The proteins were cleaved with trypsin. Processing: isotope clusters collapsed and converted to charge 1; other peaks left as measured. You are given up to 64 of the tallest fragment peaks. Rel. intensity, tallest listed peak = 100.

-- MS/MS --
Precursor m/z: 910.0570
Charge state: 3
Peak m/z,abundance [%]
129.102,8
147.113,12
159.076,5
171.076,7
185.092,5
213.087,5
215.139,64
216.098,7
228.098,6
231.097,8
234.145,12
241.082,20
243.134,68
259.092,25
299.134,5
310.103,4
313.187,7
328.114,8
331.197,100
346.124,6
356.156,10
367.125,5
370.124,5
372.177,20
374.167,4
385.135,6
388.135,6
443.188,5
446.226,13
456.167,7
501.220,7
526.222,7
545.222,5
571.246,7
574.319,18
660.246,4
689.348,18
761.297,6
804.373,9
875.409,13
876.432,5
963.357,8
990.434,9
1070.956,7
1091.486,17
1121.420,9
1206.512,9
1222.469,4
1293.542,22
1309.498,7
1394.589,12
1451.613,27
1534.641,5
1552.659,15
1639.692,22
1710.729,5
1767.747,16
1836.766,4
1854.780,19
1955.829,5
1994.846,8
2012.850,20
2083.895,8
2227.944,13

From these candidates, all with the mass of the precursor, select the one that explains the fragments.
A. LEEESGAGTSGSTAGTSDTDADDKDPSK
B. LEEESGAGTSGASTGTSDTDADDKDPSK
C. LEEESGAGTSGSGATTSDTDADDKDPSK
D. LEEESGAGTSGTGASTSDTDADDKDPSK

(B)

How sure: 99%
Ion assignments:
- y1-H2O, 129.102
- y1, 147.113
- int. GT, 159.076
- int. PS, 185.092
- int. DP, 213.087
- a2, 215.139
- int. SGA, 216.098
- int. EE-CO, 231.097
- y2, 234.145
- int. EE-H2O, 241.082
- b2, 243.134
- int. EE, 259.092
- y3-H2O, 313.187
- int. EES-H2O, 328.114
- y3, 331.197
- int. EES, 346.124
- int. EEE-H2O, 370.124
- b3, 372.177
- int. EEE, 388.135
- y4, 446.226
- b4, 501.220
- y5, 574.319
- y6, 689.348
- y7, 804.373
- y8, 875.409
- y9, 990.434
- y23²⁺, 1070.956
- y10, 1091.486
- y11, 1206.512
- y12, 1293.542
- y13, 1394.589
- y14, 1451.613
- y15-H2O, 1534.641
- y15, 1552.659
- y16, 1639.692
- y17, 1710.729
- y18, 1767.747
- y19-H2O, 1836.766
- y19, 1854.780
- y20, 1955.829
- y21-H2O, 1994.846
- y21, 2012.850
- y22, 2083.895
- y24, 2227.944